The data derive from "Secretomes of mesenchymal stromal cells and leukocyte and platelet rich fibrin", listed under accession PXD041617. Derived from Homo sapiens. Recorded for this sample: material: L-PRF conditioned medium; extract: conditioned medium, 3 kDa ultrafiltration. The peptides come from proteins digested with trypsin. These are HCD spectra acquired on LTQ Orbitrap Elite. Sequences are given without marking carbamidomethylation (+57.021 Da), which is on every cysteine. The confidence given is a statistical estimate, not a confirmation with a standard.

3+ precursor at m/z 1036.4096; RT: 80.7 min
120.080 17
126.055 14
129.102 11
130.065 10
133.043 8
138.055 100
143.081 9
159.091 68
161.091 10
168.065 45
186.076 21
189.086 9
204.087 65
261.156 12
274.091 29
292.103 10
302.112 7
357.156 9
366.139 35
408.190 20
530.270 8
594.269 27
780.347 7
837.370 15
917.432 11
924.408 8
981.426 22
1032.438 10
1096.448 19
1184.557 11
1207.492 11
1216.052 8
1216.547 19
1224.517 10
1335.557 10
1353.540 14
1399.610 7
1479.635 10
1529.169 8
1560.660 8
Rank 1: STWDNDNDKFEGNCAEQDGSGWWM(ox)NK [highly likely]
Modified residues: oxidation on M24
Chemical formula: C130H179N37O49S2
Monoisotopic mass: 3106.2094 Da
Error: -0.8 ppm
Share of listed intensity explained: 40%
Bond coverage: 11 of 25
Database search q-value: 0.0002
From protein: Fibrinogen gamma chain (FGG, P02679)
Species: Homo sapiens
Marked peaks: imm F at 120.080, y1-H2O at 129.102, imm C(cam) at 133.043, imm W at 159.091, a2 at 161.091, b2 at 189.086, y2 at 261.156, b3-H2O at 357.156, y3 at 408.190, y4-CH4SO at 530.270, y4 at 594.269, y5 at 780.347, y6 at 837.370, y7 at 924.408, y8 at 981.426, y9 at 1096.448, y10-NH3 at 1207.492, y10 at 1224.517, y11 at 1353.540